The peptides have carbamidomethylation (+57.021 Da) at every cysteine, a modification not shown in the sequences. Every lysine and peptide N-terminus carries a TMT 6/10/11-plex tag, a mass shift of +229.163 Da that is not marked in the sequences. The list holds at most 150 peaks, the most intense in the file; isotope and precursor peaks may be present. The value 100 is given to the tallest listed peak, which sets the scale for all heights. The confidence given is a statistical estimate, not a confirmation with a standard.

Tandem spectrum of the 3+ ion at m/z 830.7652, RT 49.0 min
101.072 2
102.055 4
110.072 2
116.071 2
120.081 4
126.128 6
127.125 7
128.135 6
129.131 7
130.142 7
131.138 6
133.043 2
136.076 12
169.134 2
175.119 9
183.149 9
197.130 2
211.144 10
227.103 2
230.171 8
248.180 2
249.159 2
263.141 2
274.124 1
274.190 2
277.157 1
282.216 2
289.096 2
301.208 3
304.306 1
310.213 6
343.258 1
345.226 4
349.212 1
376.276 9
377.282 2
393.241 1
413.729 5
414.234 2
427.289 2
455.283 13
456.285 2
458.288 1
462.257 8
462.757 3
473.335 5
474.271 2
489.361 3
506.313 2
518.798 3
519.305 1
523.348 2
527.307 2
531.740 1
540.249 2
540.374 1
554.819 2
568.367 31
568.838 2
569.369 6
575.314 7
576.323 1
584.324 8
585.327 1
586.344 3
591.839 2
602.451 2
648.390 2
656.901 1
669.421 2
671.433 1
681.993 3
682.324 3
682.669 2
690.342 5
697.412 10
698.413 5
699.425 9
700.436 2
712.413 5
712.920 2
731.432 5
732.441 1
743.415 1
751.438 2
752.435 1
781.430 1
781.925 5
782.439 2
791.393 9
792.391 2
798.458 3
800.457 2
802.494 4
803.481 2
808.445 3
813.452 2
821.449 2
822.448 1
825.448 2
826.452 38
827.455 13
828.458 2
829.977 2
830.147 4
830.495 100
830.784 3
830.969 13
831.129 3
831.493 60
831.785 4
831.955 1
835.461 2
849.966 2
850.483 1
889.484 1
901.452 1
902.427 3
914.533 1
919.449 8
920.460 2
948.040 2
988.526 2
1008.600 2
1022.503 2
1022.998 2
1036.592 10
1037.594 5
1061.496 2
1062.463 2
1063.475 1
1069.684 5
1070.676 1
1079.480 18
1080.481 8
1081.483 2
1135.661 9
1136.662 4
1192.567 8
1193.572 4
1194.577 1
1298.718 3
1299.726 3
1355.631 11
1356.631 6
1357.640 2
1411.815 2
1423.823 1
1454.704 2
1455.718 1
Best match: APEGIEPLVYLCQTDTEAVR - 99%
Theoretical neutral mass: 2489.2675 Da
Precursor error: +2.5 ppm
Bonds covered: 17 of 19
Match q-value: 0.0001
Protein match: Rho family-interacting cell polarization regulator 1 (Ripor1, Q4FZU8)
Position in protein: 1156-1175
Neutral mass: 2489.274 Da
Residues whose order the peaks leave open: P2-E3, P7-L8
Peak labels: immonium Q (101.072), immonium E (102.055), reporter ion (126.128), reporter ion (127.125), reporter ion (128.135), reporter ion (129.131), reporter ion (130.142), reporter ion (131.138), immonium C(cam) (133.043), immonium Y (136.076), y1 (175.119), internal PL-CO (183.149), internal PL (211.144), internal PE (227.103), cleaved tag (230.171), internal YL-CO (249.159), internal VY (263.141), internal LC (274.124), y2 (274.190), internal YL (277.157), internal CQ (289.096), b1 (301.208), internal PLV (310.213), y3 (345.226), y4 (474.271), b3 (527.307), y9-NH3++ (531.740), y9++ (540.249), y5 (575.314), y5 isotope (576.323), b4 (584.324), b4 isotope (585.327), y6 (690.342), b5 (697.412), b5 isotope (698.413), y7 (791.393), y7 isotope (792.391), a6 (798.458), b6-H2O (808.445), b6 (826.452), b6 isotope (827.455), b6 2nd isotope (828.458), y8-H2O (901.452), y8-NH3 (902.427), y8 (919.449), y8 isotope (920.460), a8 (1008.600), b8 (1036.592), b8 isotope (1037.594), y9-NH3 (1062.463), y9-NH3 isotope (1063.475), y9 (1079.480), y9 isotope (1080.481), y9 2nd isotope (1081.483), b9 (1135.661), b9 isotope (1136.662), y10 (1192.567), y10 isotope (1193.572), y10 2nd isotope (1194.577), b10 (1298.718), b10 isotope (1299.726), y11 (1355.631), y11 isotope (1356.631), y11 2nd isotope (1357.640), b11 (1411.815), y12 (1454.704), y12 isotope (1455.718)

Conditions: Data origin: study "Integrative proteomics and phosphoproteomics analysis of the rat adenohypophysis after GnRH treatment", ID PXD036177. Organism: Rattus norvegicus. Experimental condition: material: adenohypophysis; multiplexed conditions: negative control and GnRH (gonadorelin) treated. Protease for the digest: trypsin. MS instrument: Q Exactive HF | fragmentation: HCD.